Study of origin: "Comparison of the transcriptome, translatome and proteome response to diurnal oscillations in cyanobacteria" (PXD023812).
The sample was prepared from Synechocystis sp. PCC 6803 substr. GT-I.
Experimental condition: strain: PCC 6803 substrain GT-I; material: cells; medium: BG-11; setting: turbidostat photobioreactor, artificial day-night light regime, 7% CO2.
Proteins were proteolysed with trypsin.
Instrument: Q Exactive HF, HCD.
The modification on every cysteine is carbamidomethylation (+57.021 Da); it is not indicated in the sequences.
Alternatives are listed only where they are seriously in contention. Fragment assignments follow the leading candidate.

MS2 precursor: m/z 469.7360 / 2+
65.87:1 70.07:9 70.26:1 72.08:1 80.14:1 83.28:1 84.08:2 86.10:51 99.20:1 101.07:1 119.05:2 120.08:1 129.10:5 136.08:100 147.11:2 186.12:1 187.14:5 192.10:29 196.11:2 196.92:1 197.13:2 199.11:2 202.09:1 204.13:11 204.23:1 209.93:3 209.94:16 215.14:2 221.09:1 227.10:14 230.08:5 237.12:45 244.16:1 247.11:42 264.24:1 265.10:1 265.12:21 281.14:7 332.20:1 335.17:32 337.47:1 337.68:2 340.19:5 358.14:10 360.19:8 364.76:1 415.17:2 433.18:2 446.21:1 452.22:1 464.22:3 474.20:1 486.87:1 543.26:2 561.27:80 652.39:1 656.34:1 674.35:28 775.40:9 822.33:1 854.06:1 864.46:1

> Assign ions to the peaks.
147.11: y1 +K, 204.13: y2 +G, 335.17: y3 +M, 464.22: y4 +E, 561.27: y5 +P, 281.14: y5++, 674.35: y6 +L, 337.68: y6++, 775.40: y7 +T, 265.12: b2 +YT, 129.10: y1-H2O, 186.12: y2-H2O, 446.21: y4-H2O, 543.26: y5-H2O, 656.34: y6-H2O, 247.11: b2-H2O, 360.19: b3-H2O, 237.12: a2, 187.14: int. TL-CO, 197.13: int. TL-H2O, 199.11: int. PE-CO, 215.14: int. TL, 227.10: int. PE, 340.19: int. LPE, 358.14: int. PEM, 415.17: int. PEMG, 70.07: Imm-P, 84.08: Imm-K-NH3, 86.10: Imm-L/I, 136.08: Imm-Y

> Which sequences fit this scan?
YTLPEMGK
How sure: high

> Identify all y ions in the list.
y1, y2, y3, y4, y5, y6 and y7.

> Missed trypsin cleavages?
No.

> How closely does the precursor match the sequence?
Error in ppm: -0.5 (calculated m/z 469.7362).

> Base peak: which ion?
You are looking at Imm-Y at m/z 136.08, which corresponds to the immonium ion of tyrosine.